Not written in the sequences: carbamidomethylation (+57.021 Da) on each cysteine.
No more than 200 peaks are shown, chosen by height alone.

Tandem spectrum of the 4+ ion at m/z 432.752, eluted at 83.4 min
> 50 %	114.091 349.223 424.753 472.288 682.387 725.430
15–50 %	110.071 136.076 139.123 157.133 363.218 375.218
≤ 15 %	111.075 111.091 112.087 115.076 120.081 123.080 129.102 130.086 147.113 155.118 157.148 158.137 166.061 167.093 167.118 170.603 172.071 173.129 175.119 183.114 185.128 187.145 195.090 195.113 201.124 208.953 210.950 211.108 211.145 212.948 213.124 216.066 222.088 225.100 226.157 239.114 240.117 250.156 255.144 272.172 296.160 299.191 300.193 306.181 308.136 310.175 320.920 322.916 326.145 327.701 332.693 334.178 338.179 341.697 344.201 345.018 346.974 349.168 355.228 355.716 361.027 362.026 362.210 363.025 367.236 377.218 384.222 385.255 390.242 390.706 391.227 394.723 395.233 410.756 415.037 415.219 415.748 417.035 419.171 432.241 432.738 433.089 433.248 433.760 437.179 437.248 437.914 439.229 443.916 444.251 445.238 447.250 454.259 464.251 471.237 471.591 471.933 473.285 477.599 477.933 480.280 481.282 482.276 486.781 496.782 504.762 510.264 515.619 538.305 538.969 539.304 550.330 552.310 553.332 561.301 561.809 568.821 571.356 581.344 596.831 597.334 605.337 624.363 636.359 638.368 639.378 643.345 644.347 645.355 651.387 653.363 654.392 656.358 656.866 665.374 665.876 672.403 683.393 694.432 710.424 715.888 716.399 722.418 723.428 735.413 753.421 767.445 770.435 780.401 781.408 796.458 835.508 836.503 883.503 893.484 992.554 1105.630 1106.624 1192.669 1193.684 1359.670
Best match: LALTHSLVLHYGLYK (0.99)
Chemical formula: C83H130N20O20 | Theoretical neutral mass: 1726.9770 Da | Bond coverage: 14 of 14 | Source protein: Histone deacetylase 3 (Hdac3, O88895) | Order not fixed by the main ion series: none
Annotation: 110.071 (Imm-H); 111.075 (Imm-H isotope); 129.102 (y1-H2O+); 130.086 (y1-NH3+); 136.076 (Imm-Y); 147.113 (y1+); 157.133 (a2+); 158.137 (a2+ isotope); 167.118 (b2-H2O+); 185.128 (b2+); 300.193 (int. SLV); 308.136 (int. THS-H2O); 310.175 (y2+); 326.145 (int. THS); 334.178 (int. YGL); 338.179 (int. HSL); 390.706 (y6++); 437.248 (int. HSLV); 439.229 (int. LTHS); 443.916 (y11+++); 444.251 (y11+++ isotope); 447.250 (y7++); 471.237 (int. LHYG); 477.599 (y12+++); 477.933 (y12+++ isotope); 480.280 (y4+); 481.282 (y4+ isotope); 496.782 (y8++); 538.969 (y14+++); 553.332 (y9++); 596.831 (y10++); 605.337 (b6-H2O+); 643.345 (y5+); 644.347 (y5+ isotope); 645.355 (y5+ 2nd isotope); 653.363 (b12++); 656.358 (y11-H2O++); 656.866 (y11-H2O++ isotope); 665.374 (y11++); 665.876 (y11++ isotope); 715.888 (y12++); 780.401 (y6+); 781.408 (y6+ isotope); 835.508 (b8+); 893.484 (y7+); 992.554 (y8+); 1105.630 (y9+); 1192.669 (y10+)

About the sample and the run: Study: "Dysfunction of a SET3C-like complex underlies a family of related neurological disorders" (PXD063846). Taxonomy: Mus musculus. Sample conditions: strain: Flp-In T-REx 293; material: cells; genotype: TBLR1 knockout; treatment: bait: wild-type TBLR1-mCherry. The protein sample was treated with trypsin for digestion. Fragmentation method: HCD.